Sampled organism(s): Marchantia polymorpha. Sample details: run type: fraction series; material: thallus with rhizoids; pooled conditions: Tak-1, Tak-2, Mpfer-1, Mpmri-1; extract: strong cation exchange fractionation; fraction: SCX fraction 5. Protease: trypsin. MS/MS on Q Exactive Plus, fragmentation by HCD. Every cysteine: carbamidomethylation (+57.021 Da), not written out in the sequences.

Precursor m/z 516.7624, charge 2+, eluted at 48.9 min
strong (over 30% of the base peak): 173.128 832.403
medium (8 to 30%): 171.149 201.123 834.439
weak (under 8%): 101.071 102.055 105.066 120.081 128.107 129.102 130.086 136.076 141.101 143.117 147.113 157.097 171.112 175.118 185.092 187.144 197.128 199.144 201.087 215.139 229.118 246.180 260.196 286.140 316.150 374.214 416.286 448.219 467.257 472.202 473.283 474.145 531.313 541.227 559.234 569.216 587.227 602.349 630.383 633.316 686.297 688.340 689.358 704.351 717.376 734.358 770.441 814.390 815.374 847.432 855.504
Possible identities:
- SIDDADGLVK	very strong
Mods: none | Molecular formula: C43H73N11O18 | Theoretical neutral mass: 1031.5135 Da | Intensity explained: 69% | Bonds covered: 7 of 9 | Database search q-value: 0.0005 | Protein: Dihydrolipoyl dehydrogenase (AXG93_2015s1160, A0A176W2X0) | Residues: 442-451 | Species: Marchantia polymorpha | Measured neutral mass: 1031.510 Da
Annotation: 129.10 y1-H2O, 130.09 y1-NH3, 143.12 int. GL-CO, 147.11 y1, 171.11 int. GL, 173.13 a2, 201.12 b2, 229.12 int. ID, 246.18 y2, 286.14 int. DGL, 316.15 b3, 416.29 y4, 531.31 y5, 602.35 y6, 717.38 y7, 814.39 y8-H2O, 815.37 y8-NH3, 832.40 y8